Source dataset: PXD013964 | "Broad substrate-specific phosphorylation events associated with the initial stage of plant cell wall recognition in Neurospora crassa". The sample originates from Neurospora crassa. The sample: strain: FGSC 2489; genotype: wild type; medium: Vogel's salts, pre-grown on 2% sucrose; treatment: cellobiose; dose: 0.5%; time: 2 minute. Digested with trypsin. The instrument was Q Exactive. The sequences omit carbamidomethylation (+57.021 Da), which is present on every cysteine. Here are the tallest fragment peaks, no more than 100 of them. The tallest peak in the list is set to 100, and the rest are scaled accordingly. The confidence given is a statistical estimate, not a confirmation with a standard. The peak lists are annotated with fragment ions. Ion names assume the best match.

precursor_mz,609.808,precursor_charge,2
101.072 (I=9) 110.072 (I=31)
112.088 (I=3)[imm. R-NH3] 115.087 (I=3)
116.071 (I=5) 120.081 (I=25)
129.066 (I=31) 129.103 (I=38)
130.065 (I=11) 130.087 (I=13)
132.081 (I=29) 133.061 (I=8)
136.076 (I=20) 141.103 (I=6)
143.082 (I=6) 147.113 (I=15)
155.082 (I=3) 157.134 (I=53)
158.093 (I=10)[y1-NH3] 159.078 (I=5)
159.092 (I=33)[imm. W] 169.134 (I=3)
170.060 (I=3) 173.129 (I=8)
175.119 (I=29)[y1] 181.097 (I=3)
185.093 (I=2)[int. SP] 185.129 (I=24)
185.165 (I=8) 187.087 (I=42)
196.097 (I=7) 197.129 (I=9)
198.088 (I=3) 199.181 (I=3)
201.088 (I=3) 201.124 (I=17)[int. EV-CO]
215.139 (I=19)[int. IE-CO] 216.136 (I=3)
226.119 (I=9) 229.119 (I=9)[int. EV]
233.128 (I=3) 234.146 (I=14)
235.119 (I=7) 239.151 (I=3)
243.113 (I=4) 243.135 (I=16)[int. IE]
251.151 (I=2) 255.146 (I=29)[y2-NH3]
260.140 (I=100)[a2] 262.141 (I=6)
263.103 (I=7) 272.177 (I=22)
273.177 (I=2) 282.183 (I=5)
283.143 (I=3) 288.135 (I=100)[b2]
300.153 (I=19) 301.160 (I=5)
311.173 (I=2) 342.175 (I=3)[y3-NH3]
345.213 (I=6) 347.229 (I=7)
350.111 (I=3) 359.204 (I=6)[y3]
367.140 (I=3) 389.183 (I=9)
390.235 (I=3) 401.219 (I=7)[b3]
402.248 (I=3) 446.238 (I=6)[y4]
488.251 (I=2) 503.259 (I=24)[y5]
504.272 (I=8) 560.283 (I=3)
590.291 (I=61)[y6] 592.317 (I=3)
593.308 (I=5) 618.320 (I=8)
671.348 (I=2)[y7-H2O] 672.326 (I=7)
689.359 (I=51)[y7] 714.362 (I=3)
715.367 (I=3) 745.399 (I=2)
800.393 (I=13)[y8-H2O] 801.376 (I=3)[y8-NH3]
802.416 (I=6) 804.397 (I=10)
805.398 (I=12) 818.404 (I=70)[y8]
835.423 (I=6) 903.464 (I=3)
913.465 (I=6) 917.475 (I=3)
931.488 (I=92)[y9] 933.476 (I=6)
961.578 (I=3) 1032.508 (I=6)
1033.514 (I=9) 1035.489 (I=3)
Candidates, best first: {"TWIEVSGSSPR": 0.99}
PTMs: none | Intensity explained: 50% | Backbone bonds with an ion: 8 of 10 | Taxon: Neurospora crassa | Measured neutral mass: 1217.601 Da